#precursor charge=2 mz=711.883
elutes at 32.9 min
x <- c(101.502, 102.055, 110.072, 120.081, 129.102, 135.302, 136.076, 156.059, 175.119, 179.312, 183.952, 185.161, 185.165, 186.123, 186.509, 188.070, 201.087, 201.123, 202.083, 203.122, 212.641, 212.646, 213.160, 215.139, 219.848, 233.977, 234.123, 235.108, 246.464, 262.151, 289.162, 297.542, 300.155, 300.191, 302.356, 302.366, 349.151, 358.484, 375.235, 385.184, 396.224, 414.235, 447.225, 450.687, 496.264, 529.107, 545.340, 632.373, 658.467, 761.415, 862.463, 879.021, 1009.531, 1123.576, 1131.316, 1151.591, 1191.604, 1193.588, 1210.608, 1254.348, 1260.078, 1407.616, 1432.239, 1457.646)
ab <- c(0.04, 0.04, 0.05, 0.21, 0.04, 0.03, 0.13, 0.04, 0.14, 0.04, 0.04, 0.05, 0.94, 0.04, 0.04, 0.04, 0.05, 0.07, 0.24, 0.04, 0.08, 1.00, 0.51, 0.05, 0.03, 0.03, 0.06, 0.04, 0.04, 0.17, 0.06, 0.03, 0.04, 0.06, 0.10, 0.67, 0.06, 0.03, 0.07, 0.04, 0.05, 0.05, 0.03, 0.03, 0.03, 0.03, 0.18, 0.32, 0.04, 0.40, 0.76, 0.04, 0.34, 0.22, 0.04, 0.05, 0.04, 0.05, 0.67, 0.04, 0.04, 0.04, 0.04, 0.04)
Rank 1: VLSNFTESGLISR
Match probability: 0.99
Close rivals: nothing close
Modified residues: none
Formula: C62H103N17O21
Calculated mass: 1421.7514 Da
Intensity explained: 62%
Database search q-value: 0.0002
Precursor neutral mass: 1421.751 Da
Order taken from the database: V1-L2, G9-L10
Ion assignments: 185.165 is a2; 862.463 is y8; 1210.608 is y11; 213.160 is b2; 761.415 is y7; 1009.531 is y9; 632.373 is y6; 202.083 is internal-SN; 1123.576 is y10; 120.081 is imm(F); 545.340 is y5; 262.151 is y2; 175.119 is y1; 375.235 is y3; 201.123 is internal-LS; 349.151 is internal-SNF; 300.191 is b3; 396.224 is b4-H2O; 1193.588 is y11-NH3; 414.235 is b4; 102.055 is imm(E); 496.264 is y9-H2O++

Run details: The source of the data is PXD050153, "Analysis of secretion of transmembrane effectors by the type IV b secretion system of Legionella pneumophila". Organism of origin: Legionella pneumophila. The peptides come from proteins digested with trypsin. The spectra come from Q Exactive, and fragmentation was by HCD.